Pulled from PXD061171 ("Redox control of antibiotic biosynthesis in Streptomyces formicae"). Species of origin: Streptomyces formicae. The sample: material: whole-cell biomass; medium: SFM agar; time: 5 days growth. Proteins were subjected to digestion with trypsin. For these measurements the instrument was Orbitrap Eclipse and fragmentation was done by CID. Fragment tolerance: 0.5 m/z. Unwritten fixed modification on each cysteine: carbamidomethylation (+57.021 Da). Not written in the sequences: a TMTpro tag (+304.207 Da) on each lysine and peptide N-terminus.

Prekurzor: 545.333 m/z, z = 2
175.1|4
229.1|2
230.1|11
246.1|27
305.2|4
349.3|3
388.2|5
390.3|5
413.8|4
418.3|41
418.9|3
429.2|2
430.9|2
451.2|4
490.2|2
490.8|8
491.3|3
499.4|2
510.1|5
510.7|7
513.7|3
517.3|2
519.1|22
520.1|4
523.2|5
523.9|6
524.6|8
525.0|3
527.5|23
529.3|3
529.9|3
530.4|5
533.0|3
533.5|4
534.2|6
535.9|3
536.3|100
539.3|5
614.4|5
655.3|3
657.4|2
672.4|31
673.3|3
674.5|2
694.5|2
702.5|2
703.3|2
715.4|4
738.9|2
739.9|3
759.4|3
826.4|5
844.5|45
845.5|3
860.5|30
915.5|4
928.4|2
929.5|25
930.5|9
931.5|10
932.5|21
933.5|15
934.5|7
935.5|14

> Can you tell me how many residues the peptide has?
Number of residues: 7.

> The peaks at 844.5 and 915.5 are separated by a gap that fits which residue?
Gap 71.0: alanine (A), residue mass 71.0.

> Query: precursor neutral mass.
Neutral mass: 1088.651 Da; formula: (m/z − 1.00728) × 2.

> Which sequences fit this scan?
IPVTEAR - 0.95

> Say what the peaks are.
y1: 175.1
y2-NH3: 229.1
y2: 246.1
a1: 390.3
b1: 418.3
precursor-H2O++: 536.3
b3: 614.4
y6: 672.4
y6 13C: 673.3
b5-H2O: 826.4
b5: 844.5
b5 13C: 845.5
b6: 915.5

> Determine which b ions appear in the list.
b1, b3, b5 and b6.

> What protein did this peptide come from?
cAMP-binding proteins-catabolite gene activator and regulatory subunit of cAMP-dependent protein kinase (KY5_5379, A0A291QFU9), residues 387 to 393.